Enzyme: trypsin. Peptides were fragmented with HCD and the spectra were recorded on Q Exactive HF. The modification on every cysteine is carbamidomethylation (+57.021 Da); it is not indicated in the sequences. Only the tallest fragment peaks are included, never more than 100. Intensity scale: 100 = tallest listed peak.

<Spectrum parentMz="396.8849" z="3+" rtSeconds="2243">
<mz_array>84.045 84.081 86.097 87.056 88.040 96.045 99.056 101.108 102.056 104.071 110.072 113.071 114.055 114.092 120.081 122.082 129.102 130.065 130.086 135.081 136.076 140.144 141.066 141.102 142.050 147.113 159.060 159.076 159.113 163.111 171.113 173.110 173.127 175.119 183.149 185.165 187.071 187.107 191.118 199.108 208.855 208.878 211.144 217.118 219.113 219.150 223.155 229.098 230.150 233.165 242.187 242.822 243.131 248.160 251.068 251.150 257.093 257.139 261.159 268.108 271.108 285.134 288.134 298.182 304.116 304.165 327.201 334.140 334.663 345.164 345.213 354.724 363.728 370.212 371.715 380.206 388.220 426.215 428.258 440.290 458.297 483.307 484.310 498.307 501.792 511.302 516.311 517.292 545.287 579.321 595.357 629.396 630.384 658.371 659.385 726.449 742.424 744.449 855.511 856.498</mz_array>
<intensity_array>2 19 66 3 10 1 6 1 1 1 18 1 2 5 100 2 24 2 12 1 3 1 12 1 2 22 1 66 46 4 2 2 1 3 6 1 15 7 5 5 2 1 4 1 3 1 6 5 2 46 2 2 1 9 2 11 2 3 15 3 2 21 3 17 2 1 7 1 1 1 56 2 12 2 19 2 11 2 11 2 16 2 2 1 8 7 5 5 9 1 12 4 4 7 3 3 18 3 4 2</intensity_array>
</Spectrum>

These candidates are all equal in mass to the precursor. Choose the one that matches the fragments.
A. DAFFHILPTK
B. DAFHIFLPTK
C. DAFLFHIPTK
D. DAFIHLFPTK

C (DAFLFHIPTK). Matches (b and y ions) = 11 for A, 10 for B, 14 for C and 11 for D.

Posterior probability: 99%
Explained peaks: 147.113 [y1]; 248.160 [y2]; 345.213 [y3]; 173.110 [y3 2+]; 458.297 [y4]; 595.357 [y5]; 298.182 [y5 2+]; 742.424 [y6]; 371.715 [y6 2+]; 855.511 [y7]; 428.258 [y7 2+]; 501.792 [y8 2+]; 187.071 [b2]; 334.140 [b3]; 129.102 [y1-H2O]; 130.086 [y1-NH3]; 230.150 [y2-H2O]; 327.201 [y3-H2O]; 440.290 [y4-H2O]; 88.040 [a1]; 159.076 [a2]; 171.113 [int. PT-CO]; 183.149 [int. IP-CO]; 191.118 [int. AF-CO]; 199.108 [int. PT]; 211.144 [int. IP]; 219.113 [int. AF]; 223.155 [int. HI-CO]; 233.165 [int. FL-CO]; 251.150 [int. HI]; 257.139 [int. FH-CO]; 261.159 [int. FL]; 285.134 [int. FH]; 511.302 [int. LFHI]; 545.287 [int. FLFH]; 84.081 [imm K-NH3]; 86.097 [imm L/I]; 101.108 [imm K]; 110.072 [imm H]; 120.081 [imm F]
Probably co-isolated: LKIEIFIPLKPGSK (4+), giving 242.187 [b2]; 388.220 [y4]; 484.310 [b4]; 516.311 [y5]; 629.396 [y6]; 726.449 [y7]